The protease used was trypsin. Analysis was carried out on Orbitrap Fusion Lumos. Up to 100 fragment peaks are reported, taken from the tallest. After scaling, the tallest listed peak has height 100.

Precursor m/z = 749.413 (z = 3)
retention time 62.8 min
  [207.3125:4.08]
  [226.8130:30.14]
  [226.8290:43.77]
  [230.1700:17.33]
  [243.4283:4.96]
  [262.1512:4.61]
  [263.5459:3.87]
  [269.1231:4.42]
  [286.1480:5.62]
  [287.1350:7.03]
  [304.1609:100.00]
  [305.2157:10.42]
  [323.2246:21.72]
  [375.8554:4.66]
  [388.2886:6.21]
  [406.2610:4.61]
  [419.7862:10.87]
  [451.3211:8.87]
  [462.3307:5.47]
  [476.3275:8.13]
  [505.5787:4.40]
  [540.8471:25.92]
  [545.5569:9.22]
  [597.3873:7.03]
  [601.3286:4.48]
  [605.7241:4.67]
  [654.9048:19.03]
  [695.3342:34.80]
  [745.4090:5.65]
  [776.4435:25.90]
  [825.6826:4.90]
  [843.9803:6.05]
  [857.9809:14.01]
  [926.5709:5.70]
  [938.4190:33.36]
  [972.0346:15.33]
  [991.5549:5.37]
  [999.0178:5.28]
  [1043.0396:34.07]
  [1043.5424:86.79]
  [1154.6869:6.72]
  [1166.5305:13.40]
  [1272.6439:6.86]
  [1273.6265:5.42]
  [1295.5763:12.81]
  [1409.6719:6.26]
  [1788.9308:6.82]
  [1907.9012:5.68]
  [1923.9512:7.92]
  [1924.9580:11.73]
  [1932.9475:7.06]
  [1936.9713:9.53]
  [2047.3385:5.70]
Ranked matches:
- [TMTpro]-TK[TMTpro]IELDQDYIDER | almost certain, 99%
Formula: C86[13C]14H162N20[15N]4O33
Monoisotopic mass: 2245.2087 Da
Measured neutral mass: 2245.217 Da
Interpreted peaks: 286.15 = y_2-H2O | 287.14 = y_2-NH3 | 304.16 = y_2 | 305.22 = tag ion | 406.26 = b_1 | 419.79 = b_2^2 | 476.33 = b_3^2 | 540.85 = b_4^2 | 597.39 = b_5^2 | 654.90 = b_6^2 | 695.33 = y_5 | 776.44 = b_8^2 | 857.98 = b_9^2 | 938.42 = y_7 | 972.03 = b_11^2 | 1166.53 = y_9 | 1295.58 = y_10